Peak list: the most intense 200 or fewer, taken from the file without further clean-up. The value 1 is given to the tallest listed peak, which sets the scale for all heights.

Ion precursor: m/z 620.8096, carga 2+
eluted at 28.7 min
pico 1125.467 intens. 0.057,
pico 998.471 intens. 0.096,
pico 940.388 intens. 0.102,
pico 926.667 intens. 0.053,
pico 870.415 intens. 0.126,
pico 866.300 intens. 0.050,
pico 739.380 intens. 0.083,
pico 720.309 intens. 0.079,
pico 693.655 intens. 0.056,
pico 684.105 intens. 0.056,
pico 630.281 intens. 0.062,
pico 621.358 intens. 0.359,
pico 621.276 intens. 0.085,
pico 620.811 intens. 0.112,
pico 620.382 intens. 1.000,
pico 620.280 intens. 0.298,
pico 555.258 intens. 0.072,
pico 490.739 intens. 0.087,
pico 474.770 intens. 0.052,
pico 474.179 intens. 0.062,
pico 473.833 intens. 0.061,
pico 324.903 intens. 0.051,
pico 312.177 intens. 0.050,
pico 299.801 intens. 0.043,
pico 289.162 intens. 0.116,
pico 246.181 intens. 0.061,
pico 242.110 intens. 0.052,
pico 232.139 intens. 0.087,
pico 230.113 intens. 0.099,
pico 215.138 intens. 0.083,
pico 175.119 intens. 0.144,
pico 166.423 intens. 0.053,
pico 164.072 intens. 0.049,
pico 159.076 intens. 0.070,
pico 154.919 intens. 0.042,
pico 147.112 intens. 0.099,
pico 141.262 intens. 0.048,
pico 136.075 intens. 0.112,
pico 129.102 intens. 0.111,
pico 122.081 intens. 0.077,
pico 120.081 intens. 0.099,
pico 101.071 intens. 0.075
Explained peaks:
175.12 → y1 +R
312.18 → y2 +H
739.38 → y6
870.42 → y7 +M
998.47 → y8 +Q
630.28 → b5
490.74 → y8-H2O++
555.26 → y9-H2O++
215.14 → a2
101.07 → imm(Q)
Top hit: IEQMQEAVHR [99%]
Theoretical neutral mass: 1239.6030 Da; Precursor mass error: +1.3 ppm; Bonds covered: 6 of 9; Protein: Uncharacterized protein (AXG93_4225s1010, A0A176WRP2); Protein positions: 1118-1127; Organism: Marchantia polymorpha; Measured neutral mass: 1239.605 Da

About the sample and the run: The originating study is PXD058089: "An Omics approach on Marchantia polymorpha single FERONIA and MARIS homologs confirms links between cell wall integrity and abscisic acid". organism=Marchantia polymorpha. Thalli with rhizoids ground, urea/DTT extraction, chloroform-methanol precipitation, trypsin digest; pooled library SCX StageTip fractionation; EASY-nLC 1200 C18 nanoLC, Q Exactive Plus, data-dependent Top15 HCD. Sample conditions: run type: fraction series; material: thallus with rhizoids; pooled conditions: Tak-1, Tak-2, Mpfer-1, Mpmri-1; extract: strong cation exchange fractionation; fraction: SCX fraction 6. The sample was digested using trypsin. MS2 spectra: HCD, acquired on Q Exactive Plus.